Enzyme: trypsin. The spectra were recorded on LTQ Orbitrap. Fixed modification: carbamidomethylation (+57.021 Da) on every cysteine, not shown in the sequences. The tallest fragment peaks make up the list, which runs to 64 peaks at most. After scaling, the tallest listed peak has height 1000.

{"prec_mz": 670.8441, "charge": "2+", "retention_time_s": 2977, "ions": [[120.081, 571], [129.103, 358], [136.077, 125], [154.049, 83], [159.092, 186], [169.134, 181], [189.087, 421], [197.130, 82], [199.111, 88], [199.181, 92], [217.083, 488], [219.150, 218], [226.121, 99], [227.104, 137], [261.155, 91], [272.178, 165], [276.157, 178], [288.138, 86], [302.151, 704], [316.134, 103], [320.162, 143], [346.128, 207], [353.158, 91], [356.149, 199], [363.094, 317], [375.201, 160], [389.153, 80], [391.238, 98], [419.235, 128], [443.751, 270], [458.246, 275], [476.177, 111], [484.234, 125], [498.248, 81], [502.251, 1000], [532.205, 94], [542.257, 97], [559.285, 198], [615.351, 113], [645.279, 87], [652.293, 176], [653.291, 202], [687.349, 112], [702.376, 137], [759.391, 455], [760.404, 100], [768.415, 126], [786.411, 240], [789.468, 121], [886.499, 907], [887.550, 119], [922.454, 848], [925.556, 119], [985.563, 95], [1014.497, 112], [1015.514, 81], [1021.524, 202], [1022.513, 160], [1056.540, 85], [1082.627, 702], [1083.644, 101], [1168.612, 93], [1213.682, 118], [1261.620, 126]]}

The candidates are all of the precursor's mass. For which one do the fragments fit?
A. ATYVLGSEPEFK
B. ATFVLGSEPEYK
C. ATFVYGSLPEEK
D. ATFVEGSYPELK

The answer is C, ATFVYGSLPEEK. Ion types: b and y; matched: 0 for A, 4 for B, 8 for C and 4 for D.

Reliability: almost certain, 99%
Peak annotations: 120.081 F immonium, 129.103 y1-H2O, 136.077 Y immonium, 276.157 y2, 302.151 b3-H2O, 320.162 b3, 356.149 internal PEE, 391.238 a4, 419.235 b4, 502.251 y4, 702.376 y6, 759.391 y7, 922.454 y8, 1021.524 y9